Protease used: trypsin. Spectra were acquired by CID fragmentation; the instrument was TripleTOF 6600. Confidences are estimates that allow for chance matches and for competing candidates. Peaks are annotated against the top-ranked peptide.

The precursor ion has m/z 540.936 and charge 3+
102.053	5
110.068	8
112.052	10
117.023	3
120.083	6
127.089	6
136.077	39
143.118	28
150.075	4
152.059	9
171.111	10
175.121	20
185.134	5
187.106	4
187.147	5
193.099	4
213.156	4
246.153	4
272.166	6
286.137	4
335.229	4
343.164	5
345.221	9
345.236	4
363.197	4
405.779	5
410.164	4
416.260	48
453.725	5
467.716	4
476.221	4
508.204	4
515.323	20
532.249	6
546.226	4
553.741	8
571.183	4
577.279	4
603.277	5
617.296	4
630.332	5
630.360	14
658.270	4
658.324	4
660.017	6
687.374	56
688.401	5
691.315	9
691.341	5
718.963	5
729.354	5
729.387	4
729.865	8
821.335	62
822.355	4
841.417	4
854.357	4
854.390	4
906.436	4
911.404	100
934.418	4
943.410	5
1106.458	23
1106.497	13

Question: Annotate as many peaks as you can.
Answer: 102.053 is imm E, 136.077 is imm Y, 143.118 is internal LG-CO, 171.111 is internal LG, 175.121 is y1, 193.099 is a2, 246.153 is y2, 286.137 is internal LGD, 345.221 is y3, 416.260 is y4, 467.716 is b8 2+, 515.323 is y5, 553.741 is b10 2+, 603.277 is b11 2+, 630.360 is y6, 687.374 is y7, 729.354 is y14 2+, 821.335 is b7, 934.418 is b8, 1106.458 is b10

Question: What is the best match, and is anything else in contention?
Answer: YGEREGELGDVAVAR
Estimated probability: 99%

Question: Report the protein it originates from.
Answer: Purple acid phosphatase (G4B88_019144, A0A7J6HM49), residues 185 to 199; number of other genes with the same peptide: 1.

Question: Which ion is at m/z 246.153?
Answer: The peak at m/z 246.153 is assigned to y2, which represents the last 2 residues (AR), charge 1+.